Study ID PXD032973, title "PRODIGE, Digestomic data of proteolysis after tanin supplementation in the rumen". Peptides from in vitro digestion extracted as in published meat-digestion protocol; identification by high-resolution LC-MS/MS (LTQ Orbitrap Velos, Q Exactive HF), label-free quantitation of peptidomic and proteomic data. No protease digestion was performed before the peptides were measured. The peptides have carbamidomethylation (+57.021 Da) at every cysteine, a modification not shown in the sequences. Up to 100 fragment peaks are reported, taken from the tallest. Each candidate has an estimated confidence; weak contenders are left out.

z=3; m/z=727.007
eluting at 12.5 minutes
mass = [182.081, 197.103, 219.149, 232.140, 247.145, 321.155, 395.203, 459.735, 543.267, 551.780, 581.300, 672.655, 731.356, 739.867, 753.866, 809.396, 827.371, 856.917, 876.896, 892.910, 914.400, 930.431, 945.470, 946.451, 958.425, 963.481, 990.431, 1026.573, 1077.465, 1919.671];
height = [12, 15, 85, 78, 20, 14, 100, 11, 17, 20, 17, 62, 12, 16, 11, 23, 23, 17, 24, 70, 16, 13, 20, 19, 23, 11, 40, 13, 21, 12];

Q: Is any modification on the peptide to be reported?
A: No, none.

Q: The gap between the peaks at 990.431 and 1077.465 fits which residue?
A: The separation is 87.034, consistent with serine (S) at residue mass 87.032.

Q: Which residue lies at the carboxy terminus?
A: The residue is tyrosine (Y).

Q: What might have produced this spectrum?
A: FVYRENHRSPGYYDGRY (confidence 99%)

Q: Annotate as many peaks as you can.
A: 395.203 y3, 219.149 a2, 892.910 b14^2, 990.431 y8, 876.896 y14-NH3^2, 958.425 y15-NH3^2, 809.396 b6, 1077.465 y9, 551.780 b8^2, 247.145 b2, 946.451 b7, 543.267 b8-NH3^2, 321.155 y2-NH3, 182.081 y1, 753.866 b12^2

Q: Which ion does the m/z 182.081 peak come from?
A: Identity of m/z 182.081: y1 - the last residue (Y), charge 1+.

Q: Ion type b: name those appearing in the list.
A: b2, b6, b7, b8, b12 and b14.